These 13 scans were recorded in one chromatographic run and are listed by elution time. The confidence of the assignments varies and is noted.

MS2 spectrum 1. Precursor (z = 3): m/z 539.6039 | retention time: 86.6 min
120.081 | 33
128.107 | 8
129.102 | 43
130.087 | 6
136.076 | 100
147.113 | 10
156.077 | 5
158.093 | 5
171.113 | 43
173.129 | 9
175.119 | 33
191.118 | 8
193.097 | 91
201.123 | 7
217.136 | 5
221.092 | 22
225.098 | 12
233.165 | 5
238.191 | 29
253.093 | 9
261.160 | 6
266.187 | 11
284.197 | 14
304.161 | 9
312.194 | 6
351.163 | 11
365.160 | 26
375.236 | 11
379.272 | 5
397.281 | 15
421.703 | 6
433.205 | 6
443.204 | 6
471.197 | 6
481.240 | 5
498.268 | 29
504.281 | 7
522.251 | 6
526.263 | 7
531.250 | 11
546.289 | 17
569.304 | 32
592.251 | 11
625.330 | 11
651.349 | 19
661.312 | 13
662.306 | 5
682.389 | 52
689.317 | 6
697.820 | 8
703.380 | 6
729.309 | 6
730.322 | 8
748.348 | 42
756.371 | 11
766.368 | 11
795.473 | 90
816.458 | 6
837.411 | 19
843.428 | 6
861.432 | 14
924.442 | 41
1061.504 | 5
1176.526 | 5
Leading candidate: [+26.0157]-NKQEVMISDLEER
Confidence: 0.75
Close rivals: none
Fragment annotation:
748.348 → y6
175.119 → y1
498.268 → a4
546.289 → y4
861.432 → y7
661.312 → y5
625.330 → b5
756.371 → b6
304.161 → y2
526.263 → b4
433.205 → y3
843.428 → y7-H2O
158.093 → y1-NH3

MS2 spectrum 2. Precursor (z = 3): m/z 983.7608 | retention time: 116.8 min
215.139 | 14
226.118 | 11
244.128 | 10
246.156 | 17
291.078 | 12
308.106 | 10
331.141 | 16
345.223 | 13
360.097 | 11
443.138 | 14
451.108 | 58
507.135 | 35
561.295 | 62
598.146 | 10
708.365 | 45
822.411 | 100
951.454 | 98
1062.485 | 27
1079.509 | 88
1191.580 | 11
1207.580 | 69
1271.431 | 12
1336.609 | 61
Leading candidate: C[+39.9949]FC[+57.0215]M[+15.9949]TDDKVDKTLEQQENFSEVAR
Confidence: 0.75
Close rivals: none
Fragment annotation:
822.411 → y7
951.454 → y8
1079.509 → y9
1207.580 → y10
561.295 → y5
1336.609 → y11
451.108 → b3
708.365 → y6
1062.485 → y9-NH3
246.156 → y2
215.139 → int(TL)
345.223 → y3
1271.431 → b10
291.078 → b2
308.106 → int(FC[+57.0215])
598.146 → b4
244.128 → int(DK)

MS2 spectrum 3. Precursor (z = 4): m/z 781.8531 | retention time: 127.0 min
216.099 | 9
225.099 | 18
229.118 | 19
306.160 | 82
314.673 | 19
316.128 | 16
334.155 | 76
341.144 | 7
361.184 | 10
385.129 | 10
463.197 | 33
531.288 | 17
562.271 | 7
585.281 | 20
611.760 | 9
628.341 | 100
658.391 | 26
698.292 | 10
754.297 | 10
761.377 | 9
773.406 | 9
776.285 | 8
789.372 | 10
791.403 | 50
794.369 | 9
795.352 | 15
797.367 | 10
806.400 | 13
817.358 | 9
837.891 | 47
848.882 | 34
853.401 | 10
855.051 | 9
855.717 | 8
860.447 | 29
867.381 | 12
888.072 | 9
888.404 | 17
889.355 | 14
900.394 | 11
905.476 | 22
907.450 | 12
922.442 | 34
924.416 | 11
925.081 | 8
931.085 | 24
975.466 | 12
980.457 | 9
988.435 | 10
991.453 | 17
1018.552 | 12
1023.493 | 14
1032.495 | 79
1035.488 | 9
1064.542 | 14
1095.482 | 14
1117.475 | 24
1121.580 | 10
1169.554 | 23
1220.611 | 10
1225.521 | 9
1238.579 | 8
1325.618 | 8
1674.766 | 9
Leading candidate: FWEVISDEHGIDPTGSYHGDSDLQLER, carrying a sodium ion in place of a proton (+21.982 Da) at an undetermined site
Confidence: 0.90
Close rivals: none
Fragment annotation:
306.160 → a2
1032.495 → y9
334.155 → b2
837.891 → y15²⁺
463.197 → b3
860.447 → y7
658.391 → y5
931.085 → y25³⁺
1169.554 → y10
585.281 → y10²⁺
229.118 → int(EV)
888.404 → y24³⁺ 13C
316.128 → int(WE)
975.466 → y8
789.372 → y14²⁺
1674.766 → y15
980.457 → y18²⁺
773.406 → y6
855.051 → y23³⁺
1225.521 → y22²⁺
817.358 → y22³⁺
611.760 → b10²⁺
888.072 → y24³⁺
562.271 → b4

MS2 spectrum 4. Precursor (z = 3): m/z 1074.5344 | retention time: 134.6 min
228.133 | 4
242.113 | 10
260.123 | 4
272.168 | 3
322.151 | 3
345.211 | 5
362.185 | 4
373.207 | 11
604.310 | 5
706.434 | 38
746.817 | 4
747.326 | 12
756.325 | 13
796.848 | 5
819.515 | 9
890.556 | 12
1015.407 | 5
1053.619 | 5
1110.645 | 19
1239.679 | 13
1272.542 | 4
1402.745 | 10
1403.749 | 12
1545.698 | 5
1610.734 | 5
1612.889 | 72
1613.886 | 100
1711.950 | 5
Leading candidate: TTGIVM[+15.9949]DSGDGVTHTVPIYEGYALPHAILR with a sodium ion in place of a proton (+21.982 Da); the site is not settled
Confidence: 0.40
Close rivals: none
Fragment annotation:
1613.886 → y14 13C
1612.889 → y14
706.434 → y6
1110.645 → y10
1239.679 → y11
756.325 → b7
1403.749 → y12 13C
890.556 → y8
373.207 → b4
242.113 → b3-H2O
1402.745 → y12
819.515 → y7
1015.407 → b10
1711.950 → y15
345.211 → y6-NH3²⁺
1053.619 → y9
260.123 → b3
1272.542 → b13
746.817 → b15-H2O²⁺

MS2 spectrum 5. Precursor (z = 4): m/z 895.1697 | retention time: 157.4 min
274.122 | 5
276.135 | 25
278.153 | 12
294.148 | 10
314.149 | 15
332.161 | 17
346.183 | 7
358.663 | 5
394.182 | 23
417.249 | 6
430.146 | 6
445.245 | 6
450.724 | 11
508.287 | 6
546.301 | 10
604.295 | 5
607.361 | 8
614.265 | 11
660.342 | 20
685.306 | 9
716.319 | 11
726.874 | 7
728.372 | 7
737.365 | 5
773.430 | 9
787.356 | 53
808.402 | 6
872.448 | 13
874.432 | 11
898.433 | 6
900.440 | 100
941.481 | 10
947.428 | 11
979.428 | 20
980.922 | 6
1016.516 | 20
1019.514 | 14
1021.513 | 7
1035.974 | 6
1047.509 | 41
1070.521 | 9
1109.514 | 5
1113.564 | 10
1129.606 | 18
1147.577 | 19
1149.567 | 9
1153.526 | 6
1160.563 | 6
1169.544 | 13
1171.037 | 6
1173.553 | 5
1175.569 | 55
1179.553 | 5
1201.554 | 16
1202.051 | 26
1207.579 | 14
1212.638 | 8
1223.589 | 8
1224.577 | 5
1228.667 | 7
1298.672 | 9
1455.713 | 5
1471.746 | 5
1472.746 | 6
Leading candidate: no peptide assigned

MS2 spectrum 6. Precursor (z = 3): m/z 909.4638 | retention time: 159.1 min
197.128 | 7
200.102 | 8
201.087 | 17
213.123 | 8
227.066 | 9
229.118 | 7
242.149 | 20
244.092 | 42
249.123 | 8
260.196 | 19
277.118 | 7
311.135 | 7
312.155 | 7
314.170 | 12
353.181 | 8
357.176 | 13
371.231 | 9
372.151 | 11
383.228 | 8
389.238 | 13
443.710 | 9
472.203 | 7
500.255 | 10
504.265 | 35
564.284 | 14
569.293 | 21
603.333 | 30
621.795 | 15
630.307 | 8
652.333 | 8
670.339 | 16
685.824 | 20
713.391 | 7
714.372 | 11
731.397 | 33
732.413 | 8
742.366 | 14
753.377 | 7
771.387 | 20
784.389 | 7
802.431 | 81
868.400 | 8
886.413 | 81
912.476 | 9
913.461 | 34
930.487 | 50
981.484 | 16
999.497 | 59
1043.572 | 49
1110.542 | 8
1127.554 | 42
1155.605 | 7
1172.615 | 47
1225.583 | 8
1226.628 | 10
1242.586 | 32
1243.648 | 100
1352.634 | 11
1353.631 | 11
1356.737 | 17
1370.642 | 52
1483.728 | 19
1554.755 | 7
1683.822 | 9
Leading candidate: [+26.0157]-KLDGETTDLQDQIAELQAQVDELK
Confidence: 0.70
Close rivals: none
Fragment annotation:
1243.648 → y11
802.431 → y7
886.413 → b8
999.497 → b9
1370.642 → b12
930.487 → y8
1043.572 → y9
1172.615 → y10
1127.554 → b10
244.092 → int(QD)
504.265 → y4
913.461 → y8-NH3
731.397 → y6
1242.586 → b11
603.333 → y5
569.293 → b5
771.387 → b7
242.149 → int(LQ)
685.824 → b12²⁺
1483.728 → b13
260.196 → y2
201.087 → int(AE)
1356.737 → y12
981.484 → b9-H2O
670.339 → b6
621.795 → b11²⁺
742.366 → b13²⁺
564.284 → b10²⁺
389.238 → y3
357.176 → int(DLQ)
314.170 → int(IAE)
714.372 → y6-NH3
372.151 → int(QDQ)
1353.631 → b12-H2O 13C
1352.634 → b12-H2O
500.255 → b9²⁺
1226.628 → y11-NH3
443.710 → b8²⁺
912.476 → y8-H2O
371.231 → y3-H2O
383.228 → b3
652.333 → b6-H2O
868.400 → b8-H2O
1225.583 → b22-NH3²⁺
200.102 → int(QA)
1554.755 → b14
753.377 → b7-H2O
472.203 → int(DLQD)
229.118 → int(LD)

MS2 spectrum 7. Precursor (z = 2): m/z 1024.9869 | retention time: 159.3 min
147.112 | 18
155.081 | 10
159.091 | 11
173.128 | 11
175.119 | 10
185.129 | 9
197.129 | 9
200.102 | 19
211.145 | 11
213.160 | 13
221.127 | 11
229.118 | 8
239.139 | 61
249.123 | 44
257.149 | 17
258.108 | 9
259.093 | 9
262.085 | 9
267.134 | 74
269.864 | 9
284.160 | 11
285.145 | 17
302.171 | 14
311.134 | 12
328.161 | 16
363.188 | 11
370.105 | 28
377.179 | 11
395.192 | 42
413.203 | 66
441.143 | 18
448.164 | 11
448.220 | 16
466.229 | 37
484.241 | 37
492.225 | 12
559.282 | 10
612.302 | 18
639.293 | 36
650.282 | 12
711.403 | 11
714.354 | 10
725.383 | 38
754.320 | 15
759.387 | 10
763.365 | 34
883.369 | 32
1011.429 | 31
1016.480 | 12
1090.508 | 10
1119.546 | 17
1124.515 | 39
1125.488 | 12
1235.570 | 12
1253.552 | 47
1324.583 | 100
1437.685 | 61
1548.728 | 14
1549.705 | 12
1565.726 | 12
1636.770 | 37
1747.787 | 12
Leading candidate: [+42.0106]-ELQAQIAELQEDFESEK
Confidence: 0.75
Close rivals: none
Fragment annotation:
1324.583 → y11
267.134 → b2-H2O
413.203 → b3
1437.685 → y12
1253.552 → y10
395.192 → b3-H2O
1124.515 → y9
725.383 → b6
1636.770 → y14
484.241 → b4
466.229 → b4-H2O
639.293 → y5
883.369 → y7
1011.429 → y8
200.102 → int(QA)
147.112 → y1
612.302 → b5
285.145 → b2
257.149 → a2
328.161 → int(QAQ)
754.320 → y6
1548.728 → y13-NH3
1016.480 → prec-NH3²⁺
492.225 → y4
1747.787 → y15-NH3
1565.726 → y13
363.188 → y3
258.108 → int(QE)
185.129 → int(IA)

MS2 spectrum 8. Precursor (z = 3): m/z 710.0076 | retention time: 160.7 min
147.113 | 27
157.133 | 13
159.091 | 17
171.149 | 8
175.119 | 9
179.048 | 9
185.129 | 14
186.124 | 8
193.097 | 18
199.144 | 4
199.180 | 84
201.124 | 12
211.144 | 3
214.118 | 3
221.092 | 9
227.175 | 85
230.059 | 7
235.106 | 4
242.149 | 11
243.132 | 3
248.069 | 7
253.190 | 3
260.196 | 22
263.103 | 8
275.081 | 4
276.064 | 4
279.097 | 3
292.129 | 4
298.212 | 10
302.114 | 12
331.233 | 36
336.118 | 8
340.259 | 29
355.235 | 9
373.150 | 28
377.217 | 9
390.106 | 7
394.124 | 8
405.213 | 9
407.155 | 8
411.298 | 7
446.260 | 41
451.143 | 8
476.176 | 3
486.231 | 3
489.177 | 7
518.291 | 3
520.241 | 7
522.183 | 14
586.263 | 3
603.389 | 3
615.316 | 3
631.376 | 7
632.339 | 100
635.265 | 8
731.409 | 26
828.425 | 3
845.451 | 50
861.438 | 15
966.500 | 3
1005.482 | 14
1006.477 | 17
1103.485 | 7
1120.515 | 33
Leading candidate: LLLAGYDDFNC[+57.0215]S[+27.9949]VWDALK
Confidence: 0.85
Close rivals: LLLAGYDDFNC[+57.0215]NVWDALK isolated at M+1 0.05
Another sequence also explains some of the peaks.
Formula: C97H142N22O30S
Matched intensity: 79%
Backbone bonds with an ion: 12 of 17
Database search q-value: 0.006
Source protein: Guanine nucleotide-binding protein subunit beta-4 (Gnb4, P29387)
Protein positions: 284-301
Fragment annotation, taking the likeliest candidate:
632.339 → y5
227.175 → b2
199.180 → a2
446.260 → y4
331.233 → y3
1120.515 → y9
340.259 → b3
373.150 → int(WDA)
147.113 → y1
731.409 → y6
260.196 → y2
193.097 → int(GY-CO)
159.091 → imm(W)
861.438 → b8
185.129 → int(LA)
157.133 → int(LA-CO)
302.114 → int(WD)
242.149 → int(LAG)
298.212 → int(LLA)
405.213 → int(LAGY)
355.235 → int(LLAG)
221.092 → int(GY)
394.124 → int(YDD)
263.103 → int(DF)
336.118 → int(GYD)
451.143 → int(GYDD)
407.155 → int(AGYD)
390.106 → int(NC[+57.0215]S[+27.9949])
631.376 → b6
489.177 → int(NC[+57.0215]S[+27.9949]V)
1103.485 → y9-NH3
248.069 → int(C[+57.0215]S[+27.9949]-CO)
411.298 → b4
292.129 → int(AGY)
275.081 → int(NC[+57.0215])
276.064 → int(C[+57.0215]S[+27.9949])
235.106 → int(DF-CO)
828.425 → y7-H2O
603.389 → a6
615.316 → y5-NH3
279.097 → int(YD)
486.231 → int(WDAL)

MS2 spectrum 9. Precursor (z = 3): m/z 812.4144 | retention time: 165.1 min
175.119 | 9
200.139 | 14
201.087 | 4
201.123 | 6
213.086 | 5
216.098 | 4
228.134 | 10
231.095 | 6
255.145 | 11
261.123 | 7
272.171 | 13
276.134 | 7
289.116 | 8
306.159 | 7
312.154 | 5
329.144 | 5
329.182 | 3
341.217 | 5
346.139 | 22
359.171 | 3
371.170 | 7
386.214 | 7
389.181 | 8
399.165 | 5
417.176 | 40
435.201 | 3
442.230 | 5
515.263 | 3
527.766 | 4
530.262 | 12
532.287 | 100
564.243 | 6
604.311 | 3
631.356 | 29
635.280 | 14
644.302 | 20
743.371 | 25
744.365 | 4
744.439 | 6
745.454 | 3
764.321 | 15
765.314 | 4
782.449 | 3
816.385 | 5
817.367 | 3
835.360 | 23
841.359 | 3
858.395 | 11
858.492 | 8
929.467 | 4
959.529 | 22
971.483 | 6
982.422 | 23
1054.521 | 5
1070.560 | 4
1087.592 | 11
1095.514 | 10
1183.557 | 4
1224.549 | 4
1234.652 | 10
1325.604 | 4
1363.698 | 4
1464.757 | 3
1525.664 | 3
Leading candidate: [+26.0157]-FDGALNVDLTEFQTNLVPYPR
Confidence: 0.90
Close rivals: none
Matched intensity: 70%
Backbone bonds with an ion: 17 of 20
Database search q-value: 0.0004
Fragment annotation:
532.287 → y4
417.176 → b4
631.356 → y5
743.371 → b7
959.529 → y8
346.139 → b3
644.302 → b6
200.139 → int(LN-CO)
272.171 → y2
530.262 → b5
858.395 → b8
255.145 → y2-NH3
1087.592 → y9
228.134 → int(LN)
1234.652 → y10
175.119 → y1
389.181 → a4
289.116 → b2
261.123 → a2
276.134 → int(FQ)
744.439 → y6
971.483 → b9
231.095 → int(TE)
442.230 → int(LNVD)
399.165 → b4-H2O
213.086 → int(TE-H2O)
329.144 → int(NVD)
1054.521 → b10-H2O
1070.560 → y9-NH3
1363.698 → y11
216.098 → int(TN)
1183.557 → b11-H2O
515.263 → y4-NH3
1464.757 → y12
329.182 → int(TNL)

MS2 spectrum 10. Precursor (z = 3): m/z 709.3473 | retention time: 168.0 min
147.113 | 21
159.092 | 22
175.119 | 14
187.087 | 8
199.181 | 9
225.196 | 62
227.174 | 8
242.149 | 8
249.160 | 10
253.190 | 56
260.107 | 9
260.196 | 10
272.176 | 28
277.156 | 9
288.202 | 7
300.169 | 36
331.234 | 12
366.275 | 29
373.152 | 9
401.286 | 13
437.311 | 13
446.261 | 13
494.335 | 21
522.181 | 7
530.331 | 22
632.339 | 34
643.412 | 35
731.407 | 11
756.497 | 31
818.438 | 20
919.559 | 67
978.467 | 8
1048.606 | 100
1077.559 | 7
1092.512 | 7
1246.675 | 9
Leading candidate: [+26.0157]-LLLAGYDDFNC[+57.0215]SVWDALK
Confidence: 0.90
Close rivals: none
Matched intensity: 48%
Backbone bonds with an ion: 13 of 17
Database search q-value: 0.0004
Source protein: Guanine nucleotide-binding protein subunit beta-4 (Gnb4, P29387)
Protein positions: 284-301
Fragment annotation:
225.196 → a2
253.190 → b2
632.339 → y5
366.275 → b3
159.092 → imm(W)
147.113 → y1
494.335 → b5
818.438 → y7
446.261 → y4
437.311 → b4
331.234 → y3
731.407 → y6
260.196 → y2
373.152 → int(WDA)
199.181 → int(LL-CO)
227.174 → int(LL)
242.149 → int(LAG)
978.467 → y8
1092.512 → y9

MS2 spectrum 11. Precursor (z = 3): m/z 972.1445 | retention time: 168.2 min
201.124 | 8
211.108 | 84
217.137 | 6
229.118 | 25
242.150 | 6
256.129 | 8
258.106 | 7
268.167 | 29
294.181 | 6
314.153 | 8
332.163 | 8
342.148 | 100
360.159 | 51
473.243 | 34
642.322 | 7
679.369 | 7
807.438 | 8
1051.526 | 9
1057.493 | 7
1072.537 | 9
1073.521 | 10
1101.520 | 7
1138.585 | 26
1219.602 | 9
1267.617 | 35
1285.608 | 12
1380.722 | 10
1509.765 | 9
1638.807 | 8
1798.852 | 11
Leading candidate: [+42.0106]-VSMILQSPAFC[+57.0215]EELESMIQEQFKK
Confidence: 0.90
Close rivals: none
Formula: C128H204N30O41S3
Matched intensity: 80%
Backbone bonds with an ion: 12 of 23
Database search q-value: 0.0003
Source protein: Alpha-adducin (Add1, Q9QYC0)
Protein positions: 58-81
Fragment annotation:
342.148 → b3-H2O
211.108 → b2-H2O
360.159 → b3
1267.617 → y10
473.243 → b4
1138.585 → y9
229.118 → b2
1798.852 → y14
1380.722 → y11
1509.765 → y12
201.124 → a2
256.129 → int(SPA)
332.163 → a3
807.438 → y6
1638.807 → y13
1057.493 → y17²⁺
679.369 → y5
258.106 → int(QE)
242.150 → int(LQ)

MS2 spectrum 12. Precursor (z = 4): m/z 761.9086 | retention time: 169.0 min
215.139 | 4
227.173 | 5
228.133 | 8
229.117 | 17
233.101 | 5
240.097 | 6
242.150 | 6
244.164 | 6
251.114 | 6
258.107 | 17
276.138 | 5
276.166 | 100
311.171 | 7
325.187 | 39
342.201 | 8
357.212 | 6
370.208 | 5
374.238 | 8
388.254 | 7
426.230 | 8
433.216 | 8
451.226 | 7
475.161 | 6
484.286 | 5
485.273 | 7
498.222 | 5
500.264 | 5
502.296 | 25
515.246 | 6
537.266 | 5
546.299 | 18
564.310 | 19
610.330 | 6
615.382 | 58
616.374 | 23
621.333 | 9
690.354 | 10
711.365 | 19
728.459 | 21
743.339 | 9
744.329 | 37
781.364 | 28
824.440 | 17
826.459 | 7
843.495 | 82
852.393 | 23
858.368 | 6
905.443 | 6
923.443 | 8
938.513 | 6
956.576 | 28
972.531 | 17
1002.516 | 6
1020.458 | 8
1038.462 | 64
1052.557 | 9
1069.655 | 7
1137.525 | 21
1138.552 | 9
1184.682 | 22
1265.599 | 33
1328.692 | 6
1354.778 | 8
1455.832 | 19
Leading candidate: [+42.0106]-AHVTLGC[+57.0215]AADVQPVQTGLDLLDILQQVK
Confidence: 0.90
Close rivals: none
Formula: C133H222N36O43S
Matched intensity: 68%
Backbone bonds with an ion: 20 of 27
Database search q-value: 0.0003
Source protein: 2',3'-cyclic-nucleotide 3'-phosphodiesterase (Cnp, P16330)
Protein positions: 328-355
Fragment annotation:
843.495 → y7
1038.462 → b10
615.382 → y5
325.187 → int(VQP)
1265.599 → b12
956.576 → y8
781.364 → b7
502.296 → y4
852.393 → b8
1184.682 → y10
728.459 → y6
1137.525 → b11
564.310 → b5
1455.832 → y13
546.299 → b5-H2O
229.117 → int(LD)
258.107 → int(AAD)
621.333 → b6
923.443 → b9
342.201 → int(LDL)
1354.778 → y12
374.238 → y3
228.133 → int(VQ)
1020.458 → b10-H2O
426.230 → int(PVQT)
433.216 → b4-H2O
1069.655 → y9
826.459 → y7-NH3
485.273 → y4-NH3
311.171 → b6²⁺
451.226 → b4
905.443 → b9-H2O
251.114 → b2
242.150 → int(LQ)
357.212 → y3-NH3
227.173 → int(LL)
233.101 → b2-H2O
484.286 → y4-H2O
370.208 → int(LQQ)
215.139 → int(TL)

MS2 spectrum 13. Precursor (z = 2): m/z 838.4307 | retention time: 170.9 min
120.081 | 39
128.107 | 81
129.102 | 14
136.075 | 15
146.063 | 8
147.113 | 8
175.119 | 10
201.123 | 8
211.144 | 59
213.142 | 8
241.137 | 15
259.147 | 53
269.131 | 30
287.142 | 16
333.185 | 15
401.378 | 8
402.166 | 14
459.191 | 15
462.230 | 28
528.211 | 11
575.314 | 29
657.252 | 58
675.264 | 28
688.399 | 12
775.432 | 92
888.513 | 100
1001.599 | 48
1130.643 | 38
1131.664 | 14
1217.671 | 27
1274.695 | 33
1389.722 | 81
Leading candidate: [+42.0106]-LMDGSEILSLLESAR
Confidence: 0.85
Close rivals: none
Formula: C71H122N18O26S
Matched intensity: 82%
Backbone bonds with an ion: 12 of 14
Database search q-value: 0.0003
Source protein: Band 4.1-like protein 3 (Epb41l3, Q9WV92)
Protein positions: 631-645
Fragment annotation:
888.513 → y8
775.432 → y7
128.107 → a1
1389.722 → y13
657.252 → b6-H2O
259.147 → a2
1001.599 → y9
1130.643 → y10
1274.695 → y12
269.131 → b2-H2O
575.314 → y5
462.230 → y4
675.264 → b6
1217.671 → y11
287.142 → b2
459.191 → b4
333.185 → y3
402.166 → b3
688.399 → y6
528.211 → b5-H2O
175.119 → y1
201.123 → int(LS)

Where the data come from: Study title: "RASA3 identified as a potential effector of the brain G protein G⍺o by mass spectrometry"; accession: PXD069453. The sample analysed here came from Mus musculus. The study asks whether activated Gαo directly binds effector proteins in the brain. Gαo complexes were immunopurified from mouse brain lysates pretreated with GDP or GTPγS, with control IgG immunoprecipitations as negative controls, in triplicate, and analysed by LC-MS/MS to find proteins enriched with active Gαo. Sample conditions: material: whole brain lysate immunoprecipitate; treatment: anti-Gαo IP, GDP; dose: 100 µM nucleotide; extract: gel plug in-gel tryptic digest. Proteins were subjected to digestion with trypsin. MS/MS acquired on Q Exactive Plus.